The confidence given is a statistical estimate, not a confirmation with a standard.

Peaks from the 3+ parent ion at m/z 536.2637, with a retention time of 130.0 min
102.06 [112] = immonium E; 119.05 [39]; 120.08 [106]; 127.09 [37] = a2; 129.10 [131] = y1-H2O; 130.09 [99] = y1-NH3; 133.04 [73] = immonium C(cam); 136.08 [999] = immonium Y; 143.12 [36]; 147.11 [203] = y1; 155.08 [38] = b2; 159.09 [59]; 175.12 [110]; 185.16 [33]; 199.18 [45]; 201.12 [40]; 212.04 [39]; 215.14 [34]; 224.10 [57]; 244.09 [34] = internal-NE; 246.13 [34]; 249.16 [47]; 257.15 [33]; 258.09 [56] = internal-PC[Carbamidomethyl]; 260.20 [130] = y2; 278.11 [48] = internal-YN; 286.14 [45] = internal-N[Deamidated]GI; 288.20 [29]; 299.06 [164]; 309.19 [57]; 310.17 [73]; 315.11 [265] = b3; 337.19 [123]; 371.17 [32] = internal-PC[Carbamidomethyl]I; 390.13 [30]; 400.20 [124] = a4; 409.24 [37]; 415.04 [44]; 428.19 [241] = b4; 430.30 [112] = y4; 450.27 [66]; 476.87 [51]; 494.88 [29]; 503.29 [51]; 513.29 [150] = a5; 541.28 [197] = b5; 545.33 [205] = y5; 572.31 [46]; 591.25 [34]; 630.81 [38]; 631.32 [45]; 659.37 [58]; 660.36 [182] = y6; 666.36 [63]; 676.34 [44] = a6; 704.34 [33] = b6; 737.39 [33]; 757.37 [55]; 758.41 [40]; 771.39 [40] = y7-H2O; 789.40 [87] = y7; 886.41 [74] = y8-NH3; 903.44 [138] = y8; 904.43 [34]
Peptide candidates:
* GPC[Carbamidomethyl]IIYNEDN[Deamidated]GIIK (confident)
Modifications: carbamidomethylation on C3 and deamidation on N10
Calculated mass: 1605.7709 Da
Matched intensity: 67%
Source protein: Large ribosomal subunit protein uL4 (RPL4, P36578)
Protein's organism: Homo sapiens
Residues whose order the peaks leave open: G1-P2, G11-I12

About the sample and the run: Sample organism: Homo sapiens. Sample conditions: material: colorectal tissue, microdissected cells (FFPE); clinical group: cancer. The proteins had been digested by trypsin. Fragment ions were generated by HCD.